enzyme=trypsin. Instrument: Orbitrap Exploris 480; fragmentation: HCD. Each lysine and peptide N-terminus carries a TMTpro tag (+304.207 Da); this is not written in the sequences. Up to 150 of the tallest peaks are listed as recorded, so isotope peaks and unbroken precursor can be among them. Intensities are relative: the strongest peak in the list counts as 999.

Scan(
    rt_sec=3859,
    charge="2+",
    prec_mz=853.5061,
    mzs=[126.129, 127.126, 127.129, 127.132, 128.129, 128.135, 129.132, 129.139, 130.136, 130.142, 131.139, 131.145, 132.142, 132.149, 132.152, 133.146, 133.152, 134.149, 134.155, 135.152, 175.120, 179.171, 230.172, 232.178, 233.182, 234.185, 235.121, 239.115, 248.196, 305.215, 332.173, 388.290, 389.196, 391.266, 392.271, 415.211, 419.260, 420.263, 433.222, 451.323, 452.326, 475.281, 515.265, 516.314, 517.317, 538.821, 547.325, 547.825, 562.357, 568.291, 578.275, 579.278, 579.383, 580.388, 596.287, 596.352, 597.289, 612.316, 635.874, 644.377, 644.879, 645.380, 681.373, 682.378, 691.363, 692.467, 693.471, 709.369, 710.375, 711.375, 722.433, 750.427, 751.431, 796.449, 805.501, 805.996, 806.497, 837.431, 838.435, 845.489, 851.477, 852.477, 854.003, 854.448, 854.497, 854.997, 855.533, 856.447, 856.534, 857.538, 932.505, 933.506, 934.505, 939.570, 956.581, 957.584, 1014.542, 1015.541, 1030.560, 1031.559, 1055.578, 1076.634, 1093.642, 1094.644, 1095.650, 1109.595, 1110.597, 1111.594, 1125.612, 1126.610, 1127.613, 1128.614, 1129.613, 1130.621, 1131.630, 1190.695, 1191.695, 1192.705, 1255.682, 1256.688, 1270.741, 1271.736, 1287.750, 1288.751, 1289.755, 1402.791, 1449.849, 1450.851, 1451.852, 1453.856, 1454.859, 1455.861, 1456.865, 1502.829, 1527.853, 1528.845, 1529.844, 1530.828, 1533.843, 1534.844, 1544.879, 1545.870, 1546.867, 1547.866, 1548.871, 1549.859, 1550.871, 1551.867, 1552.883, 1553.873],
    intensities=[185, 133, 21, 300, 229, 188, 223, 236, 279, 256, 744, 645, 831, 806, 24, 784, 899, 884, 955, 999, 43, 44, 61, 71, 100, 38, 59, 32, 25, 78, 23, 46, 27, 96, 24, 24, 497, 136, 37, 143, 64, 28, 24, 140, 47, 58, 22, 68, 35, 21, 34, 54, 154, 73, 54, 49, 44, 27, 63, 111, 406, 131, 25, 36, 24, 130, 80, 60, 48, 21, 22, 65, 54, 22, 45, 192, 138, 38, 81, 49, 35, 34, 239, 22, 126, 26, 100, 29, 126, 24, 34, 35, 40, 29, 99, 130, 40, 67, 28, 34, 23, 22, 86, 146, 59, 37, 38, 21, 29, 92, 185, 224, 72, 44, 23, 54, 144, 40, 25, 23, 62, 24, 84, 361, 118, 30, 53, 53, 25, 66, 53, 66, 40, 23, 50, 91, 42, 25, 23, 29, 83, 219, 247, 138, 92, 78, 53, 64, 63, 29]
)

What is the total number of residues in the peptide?
9 residues long.

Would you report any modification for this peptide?
Negative.

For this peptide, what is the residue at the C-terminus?
K, lysine.

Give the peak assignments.
451.323 = y1 +K | 579.383 = y2 +Q | 692.467 = y3 +I | 855.533 = y4 +Y | 956.581 = y5 +T | 1093.642 = y6 +H | 547.325 = y6^2 | 1190.695 = y7 +P | 1287.750 = y8 +P | 644.377 = y8^2 | 419.260 = b1 +N | 516.314 = b2 +P | 750.427 = b4 +PH | 851.477 = b5 +T | 1014.542 = b6 +Y | 1255.682 = b8 +IQ | 562.357 = y2-NH3 | 1110.597 = b7-NH3 | 391.266 = a1 | 722.433 = a4 | 332.173 = internal PPH | 433.222 = internal PPHT | 515.265 = internal HTYI | 596.287 = internal PPHTY | 612.316 = internal PHTYI | 709.369 = internal PPHTYI | 305.215 = cleaved tag | 126.129 = reporter | 127.126 = reporter | 127.129 = reporter | 127.132 = reporter | 128.129 = reporter | 128.135 = reporter | 129.132 = reporter | 129.139 = reporter | 130.136 = reporter | 130.142 = reporter | 131.139 = reporter | 131.145 = reporter | 132.142 = reporter | 132.149 = reporter | 132.152 = reporter | 133.146 = reporter | 133.152 = reporter | 134.149 = reporter | 134.155 = reporter | 135.152 = reporter | 392.271 = a1+i | 420.263 = b1+i | 452.326 = y1+i | 517.317 = b2+i | 580.388 = y2+i | 693.471 = y3+i | 710.375 = internal PPHTYI+i | 711.375 = internal PPHTYI+2i | 751.431 = b4+i | 852.477 = b5+i | 1111.594 = b7-NH3+i | 1256.688 = b8+i

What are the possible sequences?
NPPHTYIQK (confidence 99%)

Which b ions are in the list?
b1, b2, b4, b5, b6 and b8.

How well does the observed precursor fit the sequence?
Taking 853.4977 as the calculated m/z, the error equals +9.8 ppm.

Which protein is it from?
Formin-like protein 2 (Fmnl2, A2APV2), residues 74 to 82; number of other genes with the same peptide: 1.

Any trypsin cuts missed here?
Count: 0.